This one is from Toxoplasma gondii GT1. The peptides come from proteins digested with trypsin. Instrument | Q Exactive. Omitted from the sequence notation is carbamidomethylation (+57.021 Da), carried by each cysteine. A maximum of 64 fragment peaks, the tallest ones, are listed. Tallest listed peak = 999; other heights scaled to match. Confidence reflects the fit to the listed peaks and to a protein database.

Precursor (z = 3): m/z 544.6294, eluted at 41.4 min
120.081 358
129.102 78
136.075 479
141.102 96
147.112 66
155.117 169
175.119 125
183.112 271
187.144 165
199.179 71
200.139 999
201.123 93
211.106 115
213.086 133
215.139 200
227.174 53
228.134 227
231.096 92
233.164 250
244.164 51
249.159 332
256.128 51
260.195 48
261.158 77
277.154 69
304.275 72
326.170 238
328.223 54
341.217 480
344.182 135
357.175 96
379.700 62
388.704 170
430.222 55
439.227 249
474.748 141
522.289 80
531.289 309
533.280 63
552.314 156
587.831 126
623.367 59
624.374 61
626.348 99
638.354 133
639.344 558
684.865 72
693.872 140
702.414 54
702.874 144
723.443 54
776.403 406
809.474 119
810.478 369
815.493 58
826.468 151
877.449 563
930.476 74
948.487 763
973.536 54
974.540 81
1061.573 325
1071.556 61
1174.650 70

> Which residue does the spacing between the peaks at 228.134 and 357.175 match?
The separation is 129.041, consistent with glutamate (E) at residue mass 129.043.

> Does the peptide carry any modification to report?
No reportable modification.

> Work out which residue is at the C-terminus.
The residue is arginine (R).

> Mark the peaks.
immonium Y (136.075), y1 (175.119), SL-H2O internal (183.112), TL-CO internal (187.144), LL-CO internal (199.179), a2 (200.139), SL internal (201.123), b2-NH3 (211.106), ET-H2O internal (213.086), TL internal (215.139), LL internal (227.174), b2 (228.134), ET internal (231.096), LY-CO internal (249.159), LY internal (277.154), LET-H2O internal (326.170), TLL internal (328.223), LET internal (344.182), b3 (357.175), y6-H2O++ (379.700), y6++ (388.704), y7-H2O++ (430.222), y3 (439.227), y8++ (474.748), y9-H2O++ (522.289), y9++ (531.289), y4 (552.314), y10++ (587.831), y11++ (638.354), y5 (639.344), y12-H2O++ (693.872), y12++ (702.874), y6 (776.403), y7 (877.449), y8-H2O (930.476), y8 (948.487), y9 (1061.573), y10 (1174.650)

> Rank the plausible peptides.
NLETLLATHSLYTR (prob. 0.99)

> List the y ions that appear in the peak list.
y1, y3, y4, y5, y6, y7, y8, y9, y10, y11 and y12.